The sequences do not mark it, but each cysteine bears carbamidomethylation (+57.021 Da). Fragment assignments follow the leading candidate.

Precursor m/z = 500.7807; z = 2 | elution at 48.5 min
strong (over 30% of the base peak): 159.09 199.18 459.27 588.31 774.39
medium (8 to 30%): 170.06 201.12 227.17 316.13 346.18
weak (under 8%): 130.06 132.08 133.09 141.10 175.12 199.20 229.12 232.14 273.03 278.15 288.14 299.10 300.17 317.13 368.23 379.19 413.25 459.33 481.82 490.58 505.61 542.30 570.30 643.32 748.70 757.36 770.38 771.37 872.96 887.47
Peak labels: 175.12 y1 +R; 232.14 y2 +G; 346.18 y3 +N; 459.27 y4 +L; 588.31 y5 +Q[Deamidated]; 774.39 y6 +W; 887.47 y7 +L; 227.17 b2 +LL; 413.25 b3 +W; 542.30 b4 +Q[Deamidated]; 757.36 y6-17; 379.19 y6-17^2+; 199.18 a2; 300.17 int LW; 316.13 int WQ[Deamidated]; 159.09 imm(W)
Best hit: LLWQ[Deamidated]LNGR
Conf.: almost certain
Alternative assignments: none in contention
Formula: C46H73N13O12
Backbone bonds with an ion: 7 of 7
Precursor neutral mass: 999.547 Da

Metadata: The analysed material came from Homo sapiens. The peptides come from proteins digested with trypsin. The fragmentation method was HCD.